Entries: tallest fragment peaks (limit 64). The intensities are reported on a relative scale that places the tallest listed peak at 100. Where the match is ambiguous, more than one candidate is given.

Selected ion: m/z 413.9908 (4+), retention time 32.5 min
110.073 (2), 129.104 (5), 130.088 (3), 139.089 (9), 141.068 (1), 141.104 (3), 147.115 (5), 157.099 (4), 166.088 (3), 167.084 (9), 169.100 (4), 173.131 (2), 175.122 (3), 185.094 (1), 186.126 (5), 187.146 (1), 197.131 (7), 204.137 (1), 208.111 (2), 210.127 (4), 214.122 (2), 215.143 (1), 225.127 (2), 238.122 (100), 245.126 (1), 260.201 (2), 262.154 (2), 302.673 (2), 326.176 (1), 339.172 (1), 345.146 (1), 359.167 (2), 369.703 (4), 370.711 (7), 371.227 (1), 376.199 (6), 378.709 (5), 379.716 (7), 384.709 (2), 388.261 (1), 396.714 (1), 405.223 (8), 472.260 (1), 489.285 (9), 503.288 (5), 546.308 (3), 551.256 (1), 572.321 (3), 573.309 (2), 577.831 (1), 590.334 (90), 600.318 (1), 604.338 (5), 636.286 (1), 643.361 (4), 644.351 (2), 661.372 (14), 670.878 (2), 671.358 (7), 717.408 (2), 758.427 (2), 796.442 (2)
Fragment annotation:
147.115,y1+
204.137,y2+
717.408,y7+
577.831,y11++
670.878,y13++
214.122,b2+
129.104,y1-H2O+
130.088,y1-NH3+
546.308,y5-NH3+
186.126,a2+
110.073,Imm-H
Call: VNVSVHTAKPGM[Oxidation]VIGK
Estimated probability: 0.90
Modified residues: oxidation on M12
Calculated mass: 1651.9080 Da
Precursor error: +15.8 ppm
Cleavages seen: 6 of 15
Precursor neutral mass: 1651.934 Da

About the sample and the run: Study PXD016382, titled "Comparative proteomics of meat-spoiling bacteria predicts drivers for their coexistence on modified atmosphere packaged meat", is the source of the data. Experimental condition: material: bacterial cells; medium: meat simulation medium; time: exponential growth phase. Proteins were proteolysed with trypsin. Fragment spectra were generated by HCD and measured on Q Exactive HF-X.